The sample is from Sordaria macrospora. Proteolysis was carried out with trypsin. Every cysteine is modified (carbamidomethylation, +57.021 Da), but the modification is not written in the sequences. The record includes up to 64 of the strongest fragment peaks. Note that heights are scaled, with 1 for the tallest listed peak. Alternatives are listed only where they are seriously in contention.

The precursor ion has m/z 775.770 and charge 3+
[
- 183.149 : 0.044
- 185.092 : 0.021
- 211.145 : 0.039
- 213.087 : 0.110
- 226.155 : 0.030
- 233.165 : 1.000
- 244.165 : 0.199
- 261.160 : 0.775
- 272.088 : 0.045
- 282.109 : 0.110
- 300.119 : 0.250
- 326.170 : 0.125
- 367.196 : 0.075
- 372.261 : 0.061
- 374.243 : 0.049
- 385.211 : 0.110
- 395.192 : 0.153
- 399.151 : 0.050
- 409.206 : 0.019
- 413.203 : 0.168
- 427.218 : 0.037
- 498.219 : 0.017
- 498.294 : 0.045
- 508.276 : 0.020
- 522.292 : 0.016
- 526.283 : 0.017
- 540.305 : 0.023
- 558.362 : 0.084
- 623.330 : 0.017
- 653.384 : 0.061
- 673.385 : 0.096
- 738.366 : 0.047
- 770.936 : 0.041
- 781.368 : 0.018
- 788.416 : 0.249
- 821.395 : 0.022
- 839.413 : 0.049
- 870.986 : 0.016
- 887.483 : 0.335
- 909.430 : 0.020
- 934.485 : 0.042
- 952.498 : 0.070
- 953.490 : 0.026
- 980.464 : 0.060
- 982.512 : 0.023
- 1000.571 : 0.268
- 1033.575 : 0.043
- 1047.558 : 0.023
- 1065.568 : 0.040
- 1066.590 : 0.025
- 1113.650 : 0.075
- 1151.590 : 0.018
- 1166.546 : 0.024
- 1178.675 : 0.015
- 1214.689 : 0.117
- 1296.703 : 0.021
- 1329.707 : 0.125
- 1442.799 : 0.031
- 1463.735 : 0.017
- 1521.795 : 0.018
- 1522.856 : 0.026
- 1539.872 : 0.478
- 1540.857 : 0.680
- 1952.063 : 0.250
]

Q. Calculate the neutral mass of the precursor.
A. The value is 2324.288 Da, the product of (m/z − 1.00728) and 3.

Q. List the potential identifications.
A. FILPDSLPLDTLLVDDSVKPK
Probability correct: 99%
Lower-ranked matches: none

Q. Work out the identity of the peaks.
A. 244.165 y2 | 372.261 y3 | 558.362 y5 | 673.385 y6 | 788.416 y7 | 887.483 y8 | 1000.571 y9 | 1113.650 y10 | 1214.689 y11 | 1442.799 y13 | 1539.872 y14 | 1952.063 y18 | 261.160 b2 | 374.243 b3 | 226.155 y2-18 | 1522.856 y14-17 | 233.165 a2 | 183.149 int. LP-28 | 185.092 int. PD-28 | 211.145 int. LP | 213.087 int. PD | 282.109 int. PDS-18 | 300.119 int. PDS | 326.170 int. LPD | 413.203 int. LPDS | 427.218 int. PLDT | 540.305 int. PLDTL | 653.384 int. PLDTLL

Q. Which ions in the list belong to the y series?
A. y2, y3, y5, y6, y7, y8, y9, y10, y11, y13, y14 and y18.

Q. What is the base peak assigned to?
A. The signal at m/z 233.165 corresponds to a2, namely the first 2 residues (FI), charge 1+, minus CO.

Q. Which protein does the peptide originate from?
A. Small nuclear ribonucleoprotein Sm D1 (SMACR_00442, A0A8S8ZUI7), residues 68 to 88.